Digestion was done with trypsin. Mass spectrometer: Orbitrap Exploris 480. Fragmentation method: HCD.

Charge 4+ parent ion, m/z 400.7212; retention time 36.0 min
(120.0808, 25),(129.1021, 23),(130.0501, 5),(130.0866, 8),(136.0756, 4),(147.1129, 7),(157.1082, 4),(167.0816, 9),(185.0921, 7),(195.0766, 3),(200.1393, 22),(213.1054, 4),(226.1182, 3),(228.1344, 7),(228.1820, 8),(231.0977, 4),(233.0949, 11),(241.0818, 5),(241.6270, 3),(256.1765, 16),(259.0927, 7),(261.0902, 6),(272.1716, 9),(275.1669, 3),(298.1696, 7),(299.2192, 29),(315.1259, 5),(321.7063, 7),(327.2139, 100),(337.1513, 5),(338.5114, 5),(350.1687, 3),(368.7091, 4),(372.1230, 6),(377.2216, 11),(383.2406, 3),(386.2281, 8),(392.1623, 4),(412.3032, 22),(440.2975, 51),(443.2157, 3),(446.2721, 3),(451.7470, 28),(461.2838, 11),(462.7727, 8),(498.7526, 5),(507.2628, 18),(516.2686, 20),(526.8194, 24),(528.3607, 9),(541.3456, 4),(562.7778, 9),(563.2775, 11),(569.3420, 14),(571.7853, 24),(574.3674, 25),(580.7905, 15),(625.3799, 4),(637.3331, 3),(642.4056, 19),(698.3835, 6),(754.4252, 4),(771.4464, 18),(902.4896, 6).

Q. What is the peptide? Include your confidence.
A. RVALEEMENKPRK, probability 99%

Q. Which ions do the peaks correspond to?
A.
* 120.0808 = b2-NH3^2
* 129.1021 = y1-H2O
* 130.0866 = y1-NH3
* 147.1129 = y1
* 228.1820 = a2
* 231.0977 = EE-CO internal
* 233.0949 = EM-CO internal
* 241.0818 = EE-H2O internal
* 256.1765 = b2
* 259.0927 = EE internal
* 261.0902 = EM internal
* 299.2192 = a3
* 321.7063 = y5^2
* 327.2139 = b3
* 377.2216 = y6-H2O^2
* 383.2406 = y3-NH3
* 386.2281 = y6^2
* 412.3032 = a4
* 440.2975 = b4
* 443.2157 = ALEE internal
* 451.7470 = y7^2
* 507.2628 = y8-H2O^2
* 516.2686 = y8^2
* 528.3607 = y4
* 541.3456 = a5
* 569.3420 = b5
* 571.7853 = y9-H2O^2
* 580.7905 = y9^2
* 625.3799 = y5-NH3
* 637.3331 = y10^2
* 642.4056 = y5
* 698.3835 = b6
* 754.4252 = y6-NH3
* 771.4464 = y6
* 902.4896 = y7

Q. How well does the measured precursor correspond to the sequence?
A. The error is -0.4 ppm, given a calculated m/z of 400.7213.

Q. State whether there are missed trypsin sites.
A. 2 altogether: after R1 and R12.